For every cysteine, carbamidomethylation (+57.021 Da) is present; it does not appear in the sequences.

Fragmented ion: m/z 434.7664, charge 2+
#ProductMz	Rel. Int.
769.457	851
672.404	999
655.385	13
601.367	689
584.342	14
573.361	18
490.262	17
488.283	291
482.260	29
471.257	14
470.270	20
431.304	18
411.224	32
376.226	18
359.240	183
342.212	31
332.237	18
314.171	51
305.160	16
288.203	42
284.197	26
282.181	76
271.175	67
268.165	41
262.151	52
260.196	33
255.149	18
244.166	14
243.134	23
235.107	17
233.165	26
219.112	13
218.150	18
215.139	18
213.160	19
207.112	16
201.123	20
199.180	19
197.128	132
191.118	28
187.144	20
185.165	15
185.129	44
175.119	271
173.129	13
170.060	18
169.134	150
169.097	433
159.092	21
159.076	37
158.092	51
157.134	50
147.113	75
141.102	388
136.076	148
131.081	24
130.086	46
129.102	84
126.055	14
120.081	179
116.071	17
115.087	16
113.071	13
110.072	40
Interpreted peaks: y(1) = 175.119, y(2) = 288.203, y(3) = 359.240, y(4) = 488.283, y(5) = 601.367, y(6) = 672.404, y(7) = 769.457, b(2) = 197.128, b(3) = 268.165, y(1)-NH3 = 158.092, y(2)-NH3 = 271.175, y(3)-NH3 = 342.212, y(4)-H2O = 470.270, y(4)-NH3 = 471.257, y(5)-NH3 = 584.342, y(7)-H2O^2+ = 376.226, a(2) = 169.134, internal-PA-CO = 141.102, internal-AL-CO = 157.134, internal-PA = 169.097, internal-AL = 185.129, internal-LE-CO = 215.139, internal-LE = 243.134, internal-PAL = 282.181, internal-ALE = 314.171, internal-PALE = 411.224, internal-PALEA = 482.260
Ranked matches:
1. VPALEALR (prob. 0.99)
Molecular formula: C39H69N11O11; Error: +0.5 ppm; Bonds covered: 7 of 7; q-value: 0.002; Residues the ladder does not order: none

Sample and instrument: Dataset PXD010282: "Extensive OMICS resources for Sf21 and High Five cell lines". Organisms in this study: Spodoptera frugiperda and Trichoplusia ni. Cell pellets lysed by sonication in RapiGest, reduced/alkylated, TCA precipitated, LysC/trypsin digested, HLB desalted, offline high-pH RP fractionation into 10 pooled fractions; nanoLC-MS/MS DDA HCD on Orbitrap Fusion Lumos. Sample conditions: strain: Sf21; material: cells; extract: tryptic peptides, high pH reversed-phase prefractionated; method: MaxQuant Andromeda peak list, HCD FTMS. Proteins were subjected to digestion with trypsin. Fragment m/z values are singly charged equivalents where a charge could be assigned, and as recorded otherwise.